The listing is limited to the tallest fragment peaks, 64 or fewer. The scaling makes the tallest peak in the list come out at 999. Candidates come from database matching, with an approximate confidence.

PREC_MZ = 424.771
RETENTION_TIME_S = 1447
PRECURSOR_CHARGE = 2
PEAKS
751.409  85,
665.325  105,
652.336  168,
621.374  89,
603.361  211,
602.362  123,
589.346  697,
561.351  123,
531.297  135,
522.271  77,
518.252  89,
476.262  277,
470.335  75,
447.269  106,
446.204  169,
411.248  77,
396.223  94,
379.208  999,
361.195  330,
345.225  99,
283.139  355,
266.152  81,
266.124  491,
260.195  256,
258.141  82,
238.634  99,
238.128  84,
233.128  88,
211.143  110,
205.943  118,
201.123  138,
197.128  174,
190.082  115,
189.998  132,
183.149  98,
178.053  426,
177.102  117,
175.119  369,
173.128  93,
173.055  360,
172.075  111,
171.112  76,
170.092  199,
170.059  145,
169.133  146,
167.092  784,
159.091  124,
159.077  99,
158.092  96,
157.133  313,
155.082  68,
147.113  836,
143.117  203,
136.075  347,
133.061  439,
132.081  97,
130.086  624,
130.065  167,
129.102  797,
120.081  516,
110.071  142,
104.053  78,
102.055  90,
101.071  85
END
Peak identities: y1 +K 147.113 | y2 +L 260.195 | y4 +PL 470.335 | b4 379.208 | b5 +P 476.262 | b5++ 238.634 | b6 +L 589.346 | y1-H2O 129.102 | y1-NH3 130.086 | b4-H2O 361.195 | a2 157.133 | a6 561.351 | internal AGH 266.124 | imm H 110.071
Best candidate: LAGHPLLK
Match confidence: 80%
Competing matches: none of these, 20%
Observed mass: 847.527 Da

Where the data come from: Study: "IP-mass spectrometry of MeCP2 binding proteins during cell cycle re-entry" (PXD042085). Material from Mus musculus was analysed. Proteins were subjected to digestion with trypsin. Acquisition was done on Q Exactive.